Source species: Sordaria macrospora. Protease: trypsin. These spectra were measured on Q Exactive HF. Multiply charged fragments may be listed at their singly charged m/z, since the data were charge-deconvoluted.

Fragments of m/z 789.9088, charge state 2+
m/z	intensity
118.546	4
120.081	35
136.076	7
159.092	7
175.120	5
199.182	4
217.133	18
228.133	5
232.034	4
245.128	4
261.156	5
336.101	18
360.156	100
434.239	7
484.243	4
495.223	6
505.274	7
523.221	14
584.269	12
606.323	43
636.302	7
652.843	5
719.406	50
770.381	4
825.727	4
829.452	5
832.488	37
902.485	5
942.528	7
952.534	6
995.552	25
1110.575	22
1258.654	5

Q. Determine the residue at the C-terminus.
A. Arginine, symbol R.

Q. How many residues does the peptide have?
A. Residue count: 14.

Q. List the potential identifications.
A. {"[Gln->pyro-Glu]-QIPFDYLITATGTR": "secure"}

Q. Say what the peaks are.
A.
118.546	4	unassigned
120.081	35	imm(F)
136.076	7	imm(Y)
159.092	7	unassigned
175.120	5	y1
199.182	4	unassigned
217.133	18	internal PF-28
228.133	5	unassigned
232.034	4	unassigned
245.128	4	internal PF
261.156	5	unassigned
336.101	18	unassigned
360.156	100	internal PFD
434.239	7	y4
484.243	4	unassigned
495.223	6	unassigned
505.274	7	y5
523.221	14	internal PFDY
584.269	12	b5
606.323	43	y6
636.302	7	internal PFDYL
652.843	5	unassigned
719.406	50	y7
770.381	4	unassigned
825.727	4	unassigned
829.452	5	unassigned
832.488	37	y8
902.485	5	unassigned
942.528	7	unassigned
952.534	6	unassigned
995.552	25	y9
1110.575	22	y10
1258.654	5	unassigned